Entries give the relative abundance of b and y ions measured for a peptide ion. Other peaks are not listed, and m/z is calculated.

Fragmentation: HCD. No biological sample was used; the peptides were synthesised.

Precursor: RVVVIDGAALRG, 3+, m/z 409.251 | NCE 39
232.140 : 100 <y2>
256.177 : 110 <b2>
345.224 : 200 <y3>
355.245 : 490 <b3>
416.262 : 520 <y4>
454.314 : 1000 <b4>
487.299 : 130 <y5>
544.320 : 420 <y6>
567.398 : 110 <b5>
659.347 : 310 <y7>
682.425 : 90 <b6>
739.446 : 90 <b7>
772.431 : 20 <y8>

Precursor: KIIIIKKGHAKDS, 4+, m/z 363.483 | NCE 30
106.050 : 164 <y1>
221.077 : 127 <y2>
242.186 : 218 <b2>
279.138 : 73 <y5^2>
307.648 : 73 <y6^2>
328.526 : 73 <y9^3>
349.172 : 218 <y3>
355.270 : 345 <b3>
366.221 : 91 <y10^3>
371.696 : 273 <y7^2>
403.915 : 182 <y11^3>
420.209 : 273 <y4>
435.743 : 1000 <y8^2>
441.610 : 146 <y12^3>
468.354 : 146 <b4>
492.285 : 782 <y9^2>
548.827 : 964 <y10^2>
551.877 : 55 <b10^2>
557.268 : 91 <y5>
605.369 : 327 <y11^2>
614.289 : 382 <y6>
742.384 : 455 <y7>
870.479 : 309 <y8>
983.563 : 73 <y9>

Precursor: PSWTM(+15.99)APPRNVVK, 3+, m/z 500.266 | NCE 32
147.113 : 580 <y1>
173.128 : 50 <y3^2>
185.092 : 420 <b2>
246.181 : 200 <y2>
371.171 : 80 <b3>
405.253 : 190 <y7^2>
440.772 : 70 <y8^2>
514.289 : 210 <y9^2>
520.753 : 100 <b9^2>
564.813 : 570 <y10^2>
577.774 : 480 <b10^2>
619.254 : 70 <b5>
627.308 : 410 <b11^2>
657.853 : 450 <y11^2>
690.292 : 130 <b6>
701.369 : 790 <y12^2>
712.446 : 190 <y6>
809.499 : 1000 <y7>
880.536 : 340 <y8>
1027.572 : 170 <y9>
1128.619 : 140 <y10>

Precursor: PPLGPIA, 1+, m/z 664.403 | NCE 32
195.113 : 140 <b2>
300.192 : 290 <y3>
308.197 : 540 <b3>
357.213 : 440 <y4>
365.218 : 510 <b4>
462.271 : 120 <b5>
470.297 : 100 <y5>
567.350 : 1000 <y6>
575.355 : 350 <b6>

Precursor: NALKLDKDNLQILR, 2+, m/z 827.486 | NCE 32
175.119 : 250 <y1>
186.087 : 610 <b2>
288.203 : 90 <y2>
299.171 : 590 <b3>
401.287 : 110 <y3>
427.266 : 60 <b4>
529.346 : 70 <y4>
540.350 : 230 <b5>
557.814 : 20 <y9^2>
614.356 : 80 <y10^2>
642.430 : 50 <y5>
655.377 : 160 <b6>
678.404 : 570 <y11^2>
734.946 : 320 <y12^2>
756.473 : 410 <y6>
770.464 : 100 <y13^2>
783.472 : 30 <b7>
871.500 : 360 <y7>
898.499 : 50 <b8>
999.595 : 540 <y8>
1114.621 : 920 <y9>
1125.626 : 20 <b10>
1227.706 : 1000 <y10>
1355.801 : 480 <y11>
1366.769 : 20 <b12>
1468.885 : 80 <y12>
1479.853 : 40 <b13>

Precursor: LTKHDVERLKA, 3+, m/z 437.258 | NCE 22
358.227 : 400 <y6^2>
484.270 : 600 <y8^2>
548.317 : 1000 <y9^2>
598.841 : 800 <y10^2>